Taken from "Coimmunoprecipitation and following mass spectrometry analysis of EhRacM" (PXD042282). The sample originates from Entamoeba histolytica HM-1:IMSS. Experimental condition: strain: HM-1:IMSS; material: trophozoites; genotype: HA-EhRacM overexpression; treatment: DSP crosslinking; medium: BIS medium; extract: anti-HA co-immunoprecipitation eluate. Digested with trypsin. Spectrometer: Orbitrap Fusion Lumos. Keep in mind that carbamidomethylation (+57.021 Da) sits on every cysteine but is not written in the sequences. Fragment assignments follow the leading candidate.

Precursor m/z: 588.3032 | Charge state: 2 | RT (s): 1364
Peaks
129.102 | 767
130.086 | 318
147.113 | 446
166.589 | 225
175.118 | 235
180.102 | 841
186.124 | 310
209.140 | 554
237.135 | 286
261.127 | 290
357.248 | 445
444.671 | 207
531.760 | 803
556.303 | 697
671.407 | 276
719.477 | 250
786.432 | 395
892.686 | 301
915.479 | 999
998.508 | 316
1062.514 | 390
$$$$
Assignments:
y1 +K 147.11
y3 +PI 357.25
y6 +EGK 671.41
y7 +D 786.43
y8 +E 915.48
y9 +M[+15.9949] 1062.51
y9^2+ 531.76
b2 +IM[+15.9949] 261.13
y1-H2O 129.10
y1-NH3 130.09
parent-CH4SO^2+ 556.30
internal GK 186.12
Plausible peptides:
* IM[+15.9949]EDEGKPIK, probability 0.99
Modified residues: oxidation on M2; Chemical formula: C50H86N12O18S; Theoretical neutral mass: 1174.5904 Da; Error: +1.3 ppm; Taxon: Entamoeba histolytica; Neutral mass: 1174.592 Da; Stretches of unproven order: E5-K7, P8-I9